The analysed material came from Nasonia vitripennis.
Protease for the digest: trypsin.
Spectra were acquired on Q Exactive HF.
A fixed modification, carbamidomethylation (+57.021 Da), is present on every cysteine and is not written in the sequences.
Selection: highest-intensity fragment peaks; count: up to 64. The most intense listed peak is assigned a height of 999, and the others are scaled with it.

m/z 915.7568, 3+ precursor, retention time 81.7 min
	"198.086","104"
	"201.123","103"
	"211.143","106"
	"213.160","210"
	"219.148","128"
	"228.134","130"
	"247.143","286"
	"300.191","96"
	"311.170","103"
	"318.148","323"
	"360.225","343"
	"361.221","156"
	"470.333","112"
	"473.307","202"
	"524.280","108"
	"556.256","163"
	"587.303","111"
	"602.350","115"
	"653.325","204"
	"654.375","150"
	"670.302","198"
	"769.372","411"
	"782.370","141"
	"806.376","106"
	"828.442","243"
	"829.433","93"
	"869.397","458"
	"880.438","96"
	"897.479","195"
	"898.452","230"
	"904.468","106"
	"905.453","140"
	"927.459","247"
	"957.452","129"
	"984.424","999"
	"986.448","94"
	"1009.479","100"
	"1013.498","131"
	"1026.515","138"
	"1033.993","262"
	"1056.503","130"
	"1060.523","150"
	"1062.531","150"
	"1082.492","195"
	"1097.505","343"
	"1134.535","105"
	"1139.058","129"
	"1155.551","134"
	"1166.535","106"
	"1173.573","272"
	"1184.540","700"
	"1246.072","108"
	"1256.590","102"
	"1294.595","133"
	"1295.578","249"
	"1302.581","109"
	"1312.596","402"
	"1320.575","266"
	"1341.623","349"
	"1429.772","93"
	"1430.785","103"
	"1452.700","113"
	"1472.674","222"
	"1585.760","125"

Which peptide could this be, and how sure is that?
IVSPSGIEDDCFIQSIDSEEYSVR [very high]

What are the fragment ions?
- internal SI, 201.123
- b(2), 213.160
- b(3), 300.191
- y(3), 361.221
- y(4), 524.280
- y(5), 653.325
- b(7), 654.375
- y(6), 782.370
- y(7), 869.397
- b(9)-H2O, 880.438
- b(9), 898.452
- y(8), 984.424
- y(9), 1097.505
- y(10)-H2O, 1166.535
- y(10), 1184.540
- y(11)-H2O, 1294.595
- y(11)-NH3, 1295.578
- b(12)-H2O, 1302.581
- y(11), 1312.596
- b(12), 1320.575

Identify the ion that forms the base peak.
Ion y(8) is the peak at m/z 984.424: the last 8 residues (DSEEYSVR), charge 1+.